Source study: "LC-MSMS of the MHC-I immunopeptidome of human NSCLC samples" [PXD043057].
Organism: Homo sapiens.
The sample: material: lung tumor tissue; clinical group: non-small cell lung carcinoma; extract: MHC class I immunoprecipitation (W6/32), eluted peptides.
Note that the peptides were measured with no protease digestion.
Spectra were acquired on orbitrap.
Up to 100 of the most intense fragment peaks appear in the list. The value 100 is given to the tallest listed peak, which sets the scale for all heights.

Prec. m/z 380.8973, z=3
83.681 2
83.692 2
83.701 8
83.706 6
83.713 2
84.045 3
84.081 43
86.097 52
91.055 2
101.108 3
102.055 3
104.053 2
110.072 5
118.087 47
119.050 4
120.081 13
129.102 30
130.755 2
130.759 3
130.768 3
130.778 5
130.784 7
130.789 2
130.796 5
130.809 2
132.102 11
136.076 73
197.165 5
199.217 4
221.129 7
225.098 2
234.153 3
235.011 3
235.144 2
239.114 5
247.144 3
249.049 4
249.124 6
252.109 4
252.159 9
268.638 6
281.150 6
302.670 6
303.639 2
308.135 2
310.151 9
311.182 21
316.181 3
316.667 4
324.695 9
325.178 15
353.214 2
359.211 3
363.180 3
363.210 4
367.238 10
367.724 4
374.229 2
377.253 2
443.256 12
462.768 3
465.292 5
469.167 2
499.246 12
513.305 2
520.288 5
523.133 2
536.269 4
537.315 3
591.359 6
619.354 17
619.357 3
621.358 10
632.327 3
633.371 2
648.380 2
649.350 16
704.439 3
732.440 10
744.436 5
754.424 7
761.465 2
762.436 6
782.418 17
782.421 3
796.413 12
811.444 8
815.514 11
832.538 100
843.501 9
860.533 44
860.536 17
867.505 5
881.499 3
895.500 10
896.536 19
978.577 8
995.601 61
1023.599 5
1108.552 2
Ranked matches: {"KLYSRLVYV": "high, 99%"}
Mods: none
Molecular formula: C55H89N13O13
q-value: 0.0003
Protein: Ras-like protein family member 11A (RASL11A, Q6T310)
Protein positions: 62-70
Protein's organism: Homo sapiens
Measured neutral mass: 1139.670 Da
Order taken from the database: K1-R5
Fragment ions:
- 84.081: imm(K-NH3)
- 86.097: imm(L/I)
- 101.108: a1
- 118.087: y1
- 136.076: imm(Y)
- 281.150: y2
- 316.181: b5-NH3++
- 324.695: b5++
- 377.253: a3
- 520.288: internal-LYSR
- 648.380: b5
- 744.436: b6-NH3
- 761.465: b6
- 832.538: a7
- 843.501: b7-NH3
- 860.536: b7
- 995.601: a8
- 1023.599: b8